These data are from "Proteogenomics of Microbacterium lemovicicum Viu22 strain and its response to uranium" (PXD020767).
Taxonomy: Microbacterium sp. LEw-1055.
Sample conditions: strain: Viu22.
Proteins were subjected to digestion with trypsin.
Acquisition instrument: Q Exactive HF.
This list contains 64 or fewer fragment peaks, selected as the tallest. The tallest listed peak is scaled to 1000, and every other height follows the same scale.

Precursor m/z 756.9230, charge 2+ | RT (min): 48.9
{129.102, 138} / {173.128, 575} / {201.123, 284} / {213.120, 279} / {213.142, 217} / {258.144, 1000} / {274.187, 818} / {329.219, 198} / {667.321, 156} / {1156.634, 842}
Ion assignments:
y2 274.187
y11 1156.634
b2 201.123
b3 258.144
a2 173.128
Interpretation: TVGVPVSDKVAADVR
P(correct): 0.90
Mods: none; Molecular formula: C65H113N19O22; Mass error: +0.5 ppm; Intensity explained: 78%; Bond coverage: 4 of 14; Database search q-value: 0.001; Residues whose order the peaks leave open: T1-V2, P5-D13, V14-R15